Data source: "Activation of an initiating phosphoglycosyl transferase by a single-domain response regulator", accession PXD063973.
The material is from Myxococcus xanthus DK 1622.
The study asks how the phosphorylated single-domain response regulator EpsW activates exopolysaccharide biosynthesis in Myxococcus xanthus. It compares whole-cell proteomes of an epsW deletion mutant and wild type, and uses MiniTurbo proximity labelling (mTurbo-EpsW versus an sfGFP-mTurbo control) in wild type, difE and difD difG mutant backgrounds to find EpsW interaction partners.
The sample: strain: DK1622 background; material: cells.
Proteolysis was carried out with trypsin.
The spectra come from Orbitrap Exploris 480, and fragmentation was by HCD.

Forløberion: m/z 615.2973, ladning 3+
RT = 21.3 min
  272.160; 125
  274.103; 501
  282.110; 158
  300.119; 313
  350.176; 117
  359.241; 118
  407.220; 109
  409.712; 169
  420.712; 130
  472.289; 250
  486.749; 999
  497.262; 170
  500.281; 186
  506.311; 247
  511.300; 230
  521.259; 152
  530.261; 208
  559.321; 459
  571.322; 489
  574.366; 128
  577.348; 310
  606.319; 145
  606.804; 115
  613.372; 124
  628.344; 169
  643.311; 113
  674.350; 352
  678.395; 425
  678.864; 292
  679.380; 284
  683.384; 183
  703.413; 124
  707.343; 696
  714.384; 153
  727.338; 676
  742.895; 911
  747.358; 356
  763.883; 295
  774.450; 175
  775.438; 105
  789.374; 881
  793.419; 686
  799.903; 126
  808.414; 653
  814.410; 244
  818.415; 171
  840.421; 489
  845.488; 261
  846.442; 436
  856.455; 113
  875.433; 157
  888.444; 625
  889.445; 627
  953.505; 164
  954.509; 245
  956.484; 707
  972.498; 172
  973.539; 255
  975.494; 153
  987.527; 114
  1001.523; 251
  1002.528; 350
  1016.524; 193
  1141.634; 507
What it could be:
#1 DTTLGAYEHQDLPVER: highly likely, 90%
Calculated monoisotopic mass: 1842.8748 Da; Error: -2.6 ppm; Matched intensity: 12%; Bonds covered: 8 of 15; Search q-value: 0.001; Protein's organism: Myxococcus xanthus; Stretches of unproven order: D1-T2, G5-A6, Y7-E8, Q10-D11, P13-R16
Ions assigned:
707.343 y12++
300.119 b3-H2O
763.883 y13++
814.410 y14++
500.281 y4
497.262 y8++
975.494 y8-H2O
613.372 y5
856.455 y7
643.311 y10++
Probably co-isolated: STHSTNVLLVDDSPTVR (3+), giving y4 472.289, y5 559.321, y6 674.350, b7 727.338, y7 789.374, b8 840.421, y8 888.444, b9 953.505, y9 1001.523